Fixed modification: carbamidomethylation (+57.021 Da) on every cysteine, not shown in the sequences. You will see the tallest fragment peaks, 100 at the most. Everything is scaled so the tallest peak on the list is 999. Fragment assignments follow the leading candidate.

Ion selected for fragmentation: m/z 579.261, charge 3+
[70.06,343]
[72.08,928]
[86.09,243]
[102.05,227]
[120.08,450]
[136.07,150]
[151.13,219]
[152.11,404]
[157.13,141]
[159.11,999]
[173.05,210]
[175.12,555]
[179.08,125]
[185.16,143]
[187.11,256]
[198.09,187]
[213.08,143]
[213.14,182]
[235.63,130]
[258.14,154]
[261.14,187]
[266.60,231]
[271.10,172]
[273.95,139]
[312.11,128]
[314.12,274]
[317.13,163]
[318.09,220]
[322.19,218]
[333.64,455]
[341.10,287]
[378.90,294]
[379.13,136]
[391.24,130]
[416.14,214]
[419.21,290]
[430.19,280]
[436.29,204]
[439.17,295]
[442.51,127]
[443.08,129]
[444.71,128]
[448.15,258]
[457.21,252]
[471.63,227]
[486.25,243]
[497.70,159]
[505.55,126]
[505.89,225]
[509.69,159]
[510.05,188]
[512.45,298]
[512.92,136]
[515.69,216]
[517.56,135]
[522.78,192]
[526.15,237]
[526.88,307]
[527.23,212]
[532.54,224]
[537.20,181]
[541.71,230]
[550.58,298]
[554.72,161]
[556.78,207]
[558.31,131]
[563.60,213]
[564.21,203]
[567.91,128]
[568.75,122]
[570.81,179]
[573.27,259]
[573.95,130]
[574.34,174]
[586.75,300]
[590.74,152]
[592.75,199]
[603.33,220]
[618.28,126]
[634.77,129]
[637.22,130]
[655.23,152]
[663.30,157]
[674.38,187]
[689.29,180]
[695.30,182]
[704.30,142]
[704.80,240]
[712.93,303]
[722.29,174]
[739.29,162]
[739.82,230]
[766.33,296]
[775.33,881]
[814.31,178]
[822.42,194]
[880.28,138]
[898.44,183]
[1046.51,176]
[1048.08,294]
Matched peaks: -
What it could be: no reliable match

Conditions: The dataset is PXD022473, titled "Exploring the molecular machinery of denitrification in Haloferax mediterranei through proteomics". Sample species: Haloferax mediterranei ATCC 33500. enzyme=trypsin. How were the ions fragmented? By CID.